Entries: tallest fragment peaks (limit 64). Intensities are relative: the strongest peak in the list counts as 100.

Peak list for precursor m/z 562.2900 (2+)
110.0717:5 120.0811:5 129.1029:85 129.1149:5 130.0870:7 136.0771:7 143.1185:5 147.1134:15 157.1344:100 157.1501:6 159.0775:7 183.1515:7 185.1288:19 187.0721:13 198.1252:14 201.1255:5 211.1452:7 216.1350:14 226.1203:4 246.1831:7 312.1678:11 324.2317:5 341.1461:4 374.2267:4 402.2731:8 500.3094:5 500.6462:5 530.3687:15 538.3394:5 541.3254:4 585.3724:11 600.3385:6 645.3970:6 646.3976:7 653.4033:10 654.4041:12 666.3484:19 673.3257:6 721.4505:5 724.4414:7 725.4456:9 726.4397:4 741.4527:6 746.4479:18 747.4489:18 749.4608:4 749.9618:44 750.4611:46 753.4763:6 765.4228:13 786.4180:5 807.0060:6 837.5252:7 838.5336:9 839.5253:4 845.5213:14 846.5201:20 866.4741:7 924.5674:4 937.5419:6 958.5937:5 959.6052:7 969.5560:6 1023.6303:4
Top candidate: ADATVTFEAAK, probability 90%
Formula: C49H78N12O18; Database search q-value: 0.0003
Peak assignments: y1 147.1134, y6 666.3484, y7 765.4228, b2 187.0721, y1-H2O 129.1029, y1-NH3 130.0870, y2-NH3 201.1255, b4-H2O 341.1461, a2 159.0775, imm F 120.0811
Looks chimeric with: ALGGSKPLIVTDKGVVK (3+, m/z 561.35): b2 185.1288, y2 246.1831, y4 402.2731, y5 530.3687, y6 645.3970, b8 724.4414, y7 746.4479, b9 837.5252, y9 958.5937

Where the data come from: Label-free proteomics of sulfate-reducing bacteria grown on different alcohols as electron donors, with lactate as a non-alcohol control, to identify the alcohol dehydrogenases and aldehyde oxidoreductases used. Desulfofundulus kuznetsovii TPOSR was grown on methanol, ethanol, propanediols, butanol, pentanol and heptanol, with and without cobalt and vitamin B12. Desulfofundulus australicum and Solidesulfovibrio carbinolicus were grown on methanol, ethanol and lactate, in biological triplicates. Conditions of this sample: material: cells; genotype: wild type; treatment: electron donor: methanol; dose: 20 mM; medium: sulfate basal medium with cobalt and vitamin B12; time: mid-exponential phase. Protease used: trypsin. Acquisition: HCD on Orbitrap Exploris 480.